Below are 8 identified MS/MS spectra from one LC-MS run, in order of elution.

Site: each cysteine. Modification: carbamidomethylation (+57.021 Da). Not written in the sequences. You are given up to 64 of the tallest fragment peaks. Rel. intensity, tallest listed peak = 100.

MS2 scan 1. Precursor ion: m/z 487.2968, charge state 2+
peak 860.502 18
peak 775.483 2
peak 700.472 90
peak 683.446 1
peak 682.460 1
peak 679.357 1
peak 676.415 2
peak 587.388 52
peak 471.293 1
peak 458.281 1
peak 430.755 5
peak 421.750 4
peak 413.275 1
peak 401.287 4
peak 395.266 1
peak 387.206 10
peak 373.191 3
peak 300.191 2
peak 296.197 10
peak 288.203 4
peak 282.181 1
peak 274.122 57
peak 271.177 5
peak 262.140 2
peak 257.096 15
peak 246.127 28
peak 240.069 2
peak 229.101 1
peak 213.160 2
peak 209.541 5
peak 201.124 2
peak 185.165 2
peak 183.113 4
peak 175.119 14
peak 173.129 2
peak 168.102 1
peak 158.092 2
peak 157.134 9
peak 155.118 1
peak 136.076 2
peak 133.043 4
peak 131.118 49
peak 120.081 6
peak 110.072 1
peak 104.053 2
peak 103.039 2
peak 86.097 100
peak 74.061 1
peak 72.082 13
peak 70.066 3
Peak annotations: 175.119: y_1 +R, 288.203: y_2 +L, 401.287: y_3 +I, 587.388: y_5 +VS, 700.472: y_6 +L, 860.502: y_7 +C, 430.755: y_7^2+, 274.122: b_2 +LC, 387.206: b_3 +L, 158.092: y_1-NH3, 271.177: y_2-NH3, 471.293: y_4-NH3, 682.460: y_6-H2O, 683.446: y_6-NH3, 421.750: y_7-H2O^2+, 246.127: a_2, 173.129: internal SI-CO, 183.113: internal SI-H2O, 185.165: internal LV-CO, 201.124: internal SI, 213.160: internal LV, 282.181: internal LVS-H2O, 300.191: internal LVS, 373.191: internal CLV, 413.275: internal LVSI, 72.082: imm. V, 86.097: imm. L/I, 133.043: imm. C(cam)
Match: LCLVSILR
Confidence: near certain, 99%
Not ruled out: none in contention
Modifications: only the fixed ones | From protein: Uracil phosphoribosyltransferase (upp, A0AAE5ZLC1)

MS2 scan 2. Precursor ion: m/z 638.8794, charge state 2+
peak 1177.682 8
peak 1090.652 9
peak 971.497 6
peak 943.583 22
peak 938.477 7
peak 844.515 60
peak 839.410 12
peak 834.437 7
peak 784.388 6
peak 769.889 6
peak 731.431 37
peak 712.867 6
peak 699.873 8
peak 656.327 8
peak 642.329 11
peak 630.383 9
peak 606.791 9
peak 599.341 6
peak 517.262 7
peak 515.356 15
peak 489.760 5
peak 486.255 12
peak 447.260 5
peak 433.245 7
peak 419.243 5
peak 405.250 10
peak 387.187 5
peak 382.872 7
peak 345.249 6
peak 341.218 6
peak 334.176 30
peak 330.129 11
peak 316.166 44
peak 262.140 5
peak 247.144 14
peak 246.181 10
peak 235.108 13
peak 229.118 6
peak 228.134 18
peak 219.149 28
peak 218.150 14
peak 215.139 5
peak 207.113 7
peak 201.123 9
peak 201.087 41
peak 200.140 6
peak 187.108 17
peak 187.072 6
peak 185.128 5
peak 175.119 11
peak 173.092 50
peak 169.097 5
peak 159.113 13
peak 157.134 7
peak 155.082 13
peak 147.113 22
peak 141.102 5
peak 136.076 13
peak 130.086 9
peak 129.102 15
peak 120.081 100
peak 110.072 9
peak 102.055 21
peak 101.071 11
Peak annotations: 147.113: y_1 +K, 246.181: y_2 +V, 345.249: y_3 +V, 515.356: y_5 +GL, 630.383: y_6 +D, 731.431: y_7 +T, 844.515: y_8 +L, 943.583: y_9 +V, 1090.652: y_10 +F, 1177.682: y_11 +S, 187.108: b_2 +VS, 334.176: b_3 +F, 433.245: b_4 +V, 129.102: y_1-H2O, 130.086: y_1-NH3, 169.097: b_2-H2O, 316.166: b_3-H2O, 159.113: a_2, 405.250: a_4, 207.113: internal SF-CO, 215.139: internal LT, 219.149: internal FV-CO, 235.108: internal SF, 247.144: internal FV, 387.187: internal LTDG, 447.260: internal SFVL, 120.081: imm. F
Match: VSFVLTDGLVVK
Confidence: near certain, 99%
Not ruled out: none in contention
Modifications: none | From protein: Recombination-associated protein RdgC (rdgC, Q0K6V7)

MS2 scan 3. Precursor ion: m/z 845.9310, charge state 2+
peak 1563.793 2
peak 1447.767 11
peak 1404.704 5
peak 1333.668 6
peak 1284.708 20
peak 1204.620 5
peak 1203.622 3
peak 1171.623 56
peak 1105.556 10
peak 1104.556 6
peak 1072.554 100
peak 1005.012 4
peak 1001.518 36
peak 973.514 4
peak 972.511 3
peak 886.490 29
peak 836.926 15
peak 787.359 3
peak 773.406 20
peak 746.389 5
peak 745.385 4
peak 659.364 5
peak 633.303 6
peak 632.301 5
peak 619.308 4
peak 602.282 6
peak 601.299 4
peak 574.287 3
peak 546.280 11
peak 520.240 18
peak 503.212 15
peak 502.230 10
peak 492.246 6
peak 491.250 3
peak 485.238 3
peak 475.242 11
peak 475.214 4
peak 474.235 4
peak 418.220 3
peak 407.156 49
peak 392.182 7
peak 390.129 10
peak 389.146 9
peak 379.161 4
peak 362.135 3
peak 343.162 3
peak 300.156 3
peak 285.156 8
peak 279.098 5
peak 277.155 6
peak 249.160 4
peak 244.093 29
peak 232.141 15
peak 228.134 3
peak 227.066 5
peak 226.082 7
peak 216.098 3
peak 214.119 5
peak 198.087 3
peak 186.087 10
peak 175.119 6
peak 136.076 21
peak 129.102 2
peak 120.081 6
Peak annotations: 175.119: y_1 +R, 232.141: y_2 +G, 418.220: y_3 +W, 475.242: y_4 +G, 546.280: y_5 +A, 659.364: y_6 +L, 773.406: y_7 +N, 886.490: y_8 +I, 1001.518: y_9 +D, 1072.554: y_10 +A, 1171.623: y_11 +V, 1284.708: y_12 +L, 1447.767: y_13 +Y, 244.093: b_2 +QD, 407.156: b_3 +Y, 520.240: b_4 +L, 619.308: b_5 +V, 226.082: b_2-H2O, 227.066: b_2-NH3, 389.146: b_3-H2O, 390.129: b_3-NH3, 502.230: b_4-H2O, 503.212: b_4-NH3, 601.299: b_5-H2O, 602.282: b_5-NH3, 787.359: b_7-H2O, 216.098: a_2, 379.161: a_3, 492.246: a_4, 836.926: precursor-H2O^2+, 228.134: internal IN, 249.160: internal YL-CO, 277.155: internal YL, 279.098: internal DY, 300.156: internal ADI, 343.162: internal DIN, 392.182: internal DYL, 491.250: internal DYLV, 136.076: imm. Y
Match: QDYLVADINLAGWGR
Confidence: near certain, 99%
Not ruled out: none in contention
Modifications: none | From protein: Adenosylhomocysteinase (ahcY, Q0KF25)

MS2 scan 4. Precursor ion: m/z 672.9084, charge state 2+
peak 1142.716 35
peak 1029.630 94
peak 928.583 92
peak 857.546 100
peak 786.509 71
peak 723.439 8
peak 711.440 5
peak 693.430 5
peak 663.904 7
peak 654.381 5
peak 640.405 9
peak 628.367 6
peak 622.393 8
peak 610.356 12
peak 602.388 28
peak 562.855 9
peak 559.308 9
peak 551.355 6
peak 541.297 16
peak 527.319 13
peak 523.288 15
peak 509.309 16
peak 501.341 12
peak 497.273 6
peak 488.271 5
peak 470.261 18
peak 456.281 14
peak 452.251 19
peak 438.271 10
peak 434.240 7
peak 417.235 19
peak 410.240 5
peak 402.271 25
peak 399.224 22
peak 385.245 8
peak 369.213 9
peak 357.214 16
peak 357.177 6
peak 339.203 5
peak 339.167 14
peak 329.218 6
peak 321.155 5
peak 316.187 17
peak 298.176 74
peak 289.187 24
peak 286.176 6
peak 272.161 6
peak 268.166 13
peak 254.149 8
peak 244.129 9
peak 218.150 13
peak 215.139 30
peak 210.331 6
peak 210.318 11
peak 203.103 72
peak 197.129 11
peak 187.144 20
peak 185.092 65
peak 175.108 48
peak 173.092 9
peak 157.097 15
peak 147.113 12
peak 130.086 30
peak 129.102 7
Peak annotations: 147.113: y_1 +K, 218.150: y_2 +A, 289.187: y_3 +A, 402.271: y_4 +L, 501.341: y_5 +V, 602.388: y_6 +T, 786.509: y_8 +IA, 857.546: y_9 +A, 928.583: y_10 +A, 1029.630: y_11 +T, 1142.716: y_12 +L, 203.103: b_2 +TT, 316.187: b_3 +L, 417.235: b_4 +T, 488.271: b_5 +A, 559.308: b_6 +A, 129.102: y_1-H2O, 130.086: y_1-NH3, 272.161: y_3-NH3, 385.245: y_4-NH3, 456.281: y_10-NH3^2+, 562.855: y_12-H2O^2+, 185.092: b_2-H2O, 298.176: b_3-H2O, 399.224: b_4-H2O, 470.261: b_5-H2O, 541.297: b_6-H2O, 654.381: b_7-H2O, 175.108: a_2, 663.904: precursor-H2O^2+, 173.092: internal TA, 187.144: internal TL-CO, 197.129: internal TL-H2O, 215.139: internal TL, 244.129: internal TAA, 268.166: internal LTA-H2O, 286.176: internal LTA, 357.214: internal LTAA
Match: TTLTAAIATVLAAK
Confidence: near certain, 99%
Not ruled out: none in contention
Modifications: none | From protein: Elongation factor Tu (tuf1, Q0K5Z9)

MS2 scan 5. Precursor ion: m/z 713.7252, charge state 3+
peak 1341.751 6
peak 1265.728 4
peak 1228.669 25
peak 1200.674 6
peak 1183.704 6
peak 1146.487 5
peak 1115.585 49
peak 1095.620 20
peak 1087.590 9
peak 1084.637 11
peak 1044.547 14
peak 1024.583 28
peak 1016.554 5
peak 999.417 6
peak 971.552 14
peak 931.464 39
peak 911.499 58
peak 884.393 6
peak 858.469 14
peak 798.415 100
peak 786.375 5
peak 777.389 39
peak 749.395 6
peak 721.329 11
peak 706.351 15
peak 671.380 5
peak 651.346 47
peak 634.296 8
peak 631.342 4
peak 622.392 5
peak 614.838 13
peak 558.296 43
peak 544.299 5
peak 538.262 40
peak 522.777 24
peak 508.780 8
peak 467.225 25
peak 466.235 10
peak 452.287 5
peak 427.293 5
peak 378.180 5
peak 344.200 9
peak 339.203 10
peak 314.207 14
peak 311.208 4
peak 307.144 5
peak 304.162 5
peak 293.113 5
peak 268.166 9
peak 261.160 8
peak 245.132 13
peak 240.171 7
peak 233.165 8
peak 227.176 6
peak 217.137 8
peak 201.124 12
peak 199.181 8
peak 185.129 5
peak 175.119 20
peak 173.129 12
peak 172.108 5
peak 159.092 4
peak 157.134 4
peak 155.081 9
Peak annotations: 175.119: y_1 +R, 304.162: y_2 +E, 467.225: y_3 +Y, 538.262: y_4 +A, 651.346: y_5 +I, 798.415: y_6 +F, 911.499: y_7 +L, 1024.583: y_8 +L, 1095.620: y_9 +A, 1265.728: y_11 +GL, 706.351: b_6, 777.389: b_7 +A, 931.464: b_9 +PG, 466.235: b_9^2+, 1044.547: b_10 +L, 522.777: b_10^2+, 1115.585: b_11 +A, 558.296: b_11^2+, 1228.669: b_12 +L, 614.838: b_12^2+, 1341.751: b_13 +L, 671.380: b_13^2+, 749.395: a_7, 1016.554: a_10, 1087.590: a_11, 1200.674: a_12, 155.081: internal PG, 157.134: internal LA-CO, 185.129: internal LA, 199.181: internal LL-CO, 227.176: internal LL, 233.165: internal LF-CO, 261.160: internal LF, 268.166: internal PGL, 293.113: internal YE, 339.203: internal APGL, 452.287: internal PGLAL
Match: SRGIYEAPGLALLFIAYER
Confidence: near certain, 99%
Not ruled out: none in contention
Modifications: none | From protein: Argininosuccinate synthase (argG, Q0JY61)

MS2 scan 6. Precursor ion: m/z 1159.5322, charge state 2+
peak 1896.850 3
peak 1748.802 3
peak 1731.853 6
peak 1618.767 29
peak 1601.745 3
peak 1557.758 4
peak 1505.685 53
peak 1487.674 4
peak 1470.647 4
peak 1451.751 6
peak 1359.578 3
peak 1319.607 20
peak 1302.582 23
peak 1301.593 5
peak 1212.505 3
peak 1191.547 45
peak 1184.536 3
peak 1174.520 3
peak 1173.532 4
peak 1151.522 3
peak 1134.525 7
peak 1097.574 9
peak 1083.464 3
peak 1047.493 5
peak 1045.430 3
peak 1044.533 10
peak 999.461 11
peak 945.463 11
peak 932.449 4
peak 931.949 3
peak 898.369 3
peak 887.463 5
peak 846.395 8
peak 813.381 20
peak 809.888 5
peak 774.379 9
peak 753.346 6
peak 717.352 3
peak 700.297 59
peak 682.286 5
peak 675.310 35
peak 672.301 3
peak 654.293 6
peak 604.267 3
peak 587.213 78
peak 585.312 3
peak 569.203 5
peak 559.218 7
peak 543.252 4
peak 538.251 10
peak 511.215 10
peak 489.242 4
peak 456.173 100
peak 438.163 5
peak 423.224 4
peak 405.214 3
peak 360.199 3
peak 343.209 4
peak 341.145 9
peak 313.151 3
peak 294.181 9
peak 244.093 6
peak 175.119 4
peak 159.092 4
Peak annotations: 294.181: y_2 +FK, 423.224: y_3 +E, 538.251: y_4 +D, 675.310: y_5 +H, 774.379: y_6 +V, 887.463: y_7 +L, 1047.493: y_8 +C, 1134.525: y_9 +S, 1191.547: y_10 +G, 1319.607: y_11 +Q, 1505.685: y_12 +W, 753.346: y_12^2+, 1618.767: y_13 +L, 809.888: y_13^2+, 1731.853: y_14 +L, 931.949: y_15^2+ +M, 341.145: b_4, 456.173: b_5 +D, 587.213: b_6 +M, 700.297: b_7 +L, 813.381: b_8 +L, 999.461: b_9 +W, 1184.536: b_11 +QG, 405.214: y_3-H2O, 1173.532: y_10-H2O, 1174.520: y_10-NH3, 1301.593: y_11-H2O, 1302.582: y_11-NH3, 1487.674: y_12-H2O, 1601.745: y_13-NH3, 438.163: b_5-H2O, 569.203: b_6-H2O, 682.286: b_7-H2O, 313.151: a_4, 559.218: a_6, 672.301: a_7, 244.093: internal GAD, 159.092: imm. W, 932.449: y_15^2+ isotope
Match: [-17.0265]-QTGADMLLWQGSCLVHDEFK
Confidence: near certain, 99%
Not ruled out: none in contention
Modifications: cyclisation to pyroglutamate on the N-terminus | From protein: Quinolinate synthase (nadA, Q0K7A8)

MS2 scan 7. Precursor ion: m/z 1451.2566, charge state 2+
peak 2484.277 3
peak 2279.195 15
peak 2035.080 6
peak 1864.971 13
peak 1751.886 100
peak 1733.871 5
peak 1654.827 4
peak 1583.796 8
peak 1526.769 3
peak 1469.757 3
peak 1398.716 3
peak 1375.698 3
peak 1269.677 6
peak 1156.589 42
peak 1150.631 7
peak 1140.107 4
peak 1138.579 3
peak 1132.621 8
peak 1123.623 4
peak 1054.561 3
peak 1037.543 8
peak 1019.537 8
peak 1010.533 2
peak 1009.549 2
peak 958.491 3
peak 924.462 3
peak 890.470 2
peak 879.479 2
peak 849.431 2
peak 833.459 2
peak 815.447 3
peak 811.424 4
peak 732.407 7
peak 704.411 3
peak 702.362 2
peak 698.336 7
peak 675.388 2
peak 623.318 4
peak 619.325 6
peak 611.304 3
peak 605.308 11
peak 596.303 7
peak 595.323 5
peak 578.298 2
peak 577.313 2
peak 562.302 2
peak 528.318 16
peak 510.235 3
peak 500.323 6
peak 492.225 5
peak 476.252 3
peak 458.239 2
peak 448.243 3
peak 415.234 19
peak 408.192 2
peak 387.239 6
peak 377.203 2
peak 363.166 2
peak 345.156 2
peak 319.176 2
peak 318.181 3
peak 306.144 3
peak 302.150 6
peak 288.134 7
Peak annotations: 377.203: y_3 +TEK, 448.243: y_4 +A, 611.304: y_5 +Y, 698.336: y_6 +S, 811.424: y_7 +L, 958.491: y_8 +F, 1156.589: y_10 +PT, 1269.677: y_11 +I, 1398.716: y_12 +E, 1469.757: y_13 +A, 1526.769: y_14 +G, 1583.796: y_15 +G, 1654.827: y_16 +A, 1751.886: y_17 +P, 1864.971: y_18 +I, 2035.080: y_20 +GL, 2279.195: y_22 +PF, 1140.107: y_22^2+, 306.144: b_3 +GTF, 476.252: b_5 +IG, 623.318: b_6 +F, 924.462: b_9 +PFG, 1037.543: b_10 +L, 1150.631: b_11 +I, 1138.579: y_10-H2O, 1733.871: y_17-H2O, 288.134: b_3-H2O, 458.239: b_5-H2O, 605.308: b_6-H2O, 702.362: b_7-H2O, 849.431: b_8-H2O, 1019.537: b_10-H2O, 1132.621: b_11-H2O, 595.323: a_6, 1009.549: a_10, 302.150: internal GFP, 318.181: internal FIG, 415.234: internal IGFP, 528.318: internal PFGLI
Match: GTFIGFPFGLIPAGGAEIPTFLSYATEK
Confidence: near certain, 98%
Not ruled out: none in contention
Modifications: none | From protein: Putative component of transporter, tripartite tricarboxylate transport (TTT) family (H16_A3720, Q0K5E5)

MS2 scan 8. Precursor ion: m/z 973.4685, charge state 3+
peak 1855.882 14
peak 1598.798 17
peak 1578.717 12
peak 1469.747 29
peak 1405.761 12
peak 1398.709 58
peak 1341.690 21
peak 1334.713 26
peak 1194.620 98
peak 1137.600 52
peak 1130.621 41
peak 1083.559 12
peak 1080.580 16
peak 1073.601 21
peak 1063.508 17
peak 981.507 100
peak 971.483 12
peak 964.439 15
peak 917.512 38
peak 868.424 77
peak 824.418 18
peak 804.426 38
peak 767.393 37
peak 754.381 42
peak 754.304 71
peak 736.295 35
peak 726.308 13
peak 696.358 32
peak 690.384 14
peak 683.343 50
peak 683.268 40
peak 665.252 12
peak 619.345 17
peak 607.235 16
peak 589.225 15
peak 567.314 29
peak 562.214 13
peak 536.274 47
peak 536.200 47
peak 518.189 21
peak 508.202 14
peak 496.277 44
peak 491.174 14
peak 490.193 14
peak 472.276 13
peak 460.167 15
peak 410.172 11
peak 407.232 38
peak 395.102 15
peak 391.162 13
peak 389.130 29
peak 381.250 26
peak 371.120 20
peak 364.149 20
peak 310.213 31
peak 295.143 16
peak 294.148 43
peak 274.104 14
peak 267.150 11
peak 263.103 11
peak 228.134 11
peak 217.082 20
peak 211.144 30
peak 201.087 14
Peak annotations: 294.148: y_2 +M[+15.9949]K, 407.232: y_3 +L, 536.274: y_4 +E, 683.343: y_5 +F, 754.381: y_6 +A, 868.424: y_7 +N, 981.507: y_8 +L, 1080.580: y_9 +V, 1137.600: y_10 +G, 1194.620: y_11 +G, 1341.690: y_12 +F, 1398.709: y_13 +G, 1469.747: y_14 +A, 1598.798: y_15 +E, 1855.882: y_18 +ADA, 274.104: b_3 +GDT, 389.130: b_4 +D, 536.200: b_5 +F, 683.268: b_6 +F, 754.304: b_7 +A, 964.439: b_9 +PI, 1063.508: b_10 +V, 472.276: y_4-CH4SO, 619.345: y_5-CH4SO, 690.384: y_6-CH4SO, 804.426: y_7-CH4SO, 917.512: y_8-CH4SO, 1073.601: y_10-CH4SO, 1130.621: y_11-CH4SO, 1334.713: y_13-CH4SO, 371.120: b_4-H2O, 518.189: b_5-H2O, 665.252: b_6-H2O, 736.295: b_7-H2O, 508.202: a_5, 726.308: a_7, 201.087: internal AE, 211.144: internal PI, 217.082: internal DT, 228.134: internal LN, 263.103: internal DF, 267.150: internal FF-CO, 295.143: internal FF, 310.213: internal PIV, 364.149: internal TDF, 381.250: internal APIV, 410.172: internal DFF, 496.277: internal PIVAD, 567.314: internal PIVADA
Match: GDTDFFAPIVADAEAGFGGVLNAFELM[+15.9949]K
Confidence: near certain, 99%
Not ruled out: none in contention
Modifications: oxidation on M27 | From protein: Isocitrate lyase (iclB, Q0K9J7)

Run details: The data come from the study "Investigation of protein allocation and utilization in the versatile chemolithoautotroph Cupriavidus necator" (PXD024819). Organism of origin: Cupriavidus necator H16. The peptides come from proteins digested with trypsin. Which instrument and fragmentation? Q Exactive HF and HCD.